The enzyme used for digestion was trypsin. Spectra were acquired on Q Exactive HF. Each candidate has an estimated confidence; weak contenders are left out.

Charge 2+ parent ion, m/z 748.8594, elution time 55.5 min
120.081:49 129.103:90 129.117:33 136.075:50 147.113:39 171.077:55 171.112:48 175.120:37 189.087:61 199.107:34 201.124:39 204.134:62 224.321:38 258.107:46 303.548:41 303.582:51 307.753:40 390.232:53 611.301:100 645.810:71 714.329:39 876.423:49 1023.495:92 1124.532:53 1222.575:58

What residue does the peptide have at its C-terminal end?
Lysine, i.e. K.

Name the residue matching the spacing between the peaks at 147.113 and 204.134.
The step is 57.021; glycine (G) has residue mass 57.021 and matches it.

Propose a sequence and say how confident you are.
1. TSSPTFELEDSVGK | 99%

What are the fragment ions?
147.113 (y1), 204.134 (y2), 390.232 (y4), 876.423 (y8), 1023.495 (y9), 1124.532 (y10), 611.301 (y11(2+)), 189.087 (b2), 129.103 (y1-H2O), 645.810 (y12-H2O(2+)), 171.077 (b2-H2O), 258.107 (b3-H2O), 171.112 (internal PT-CO), 199.107 (internal PT), 120.081 (imm F)

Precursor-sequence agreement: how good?
Taking 748.8594 as the calculated m/z, the error equals 0.0 ppm.

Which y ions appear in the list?
y1, y2, y4, y8, y9, y10 and y11.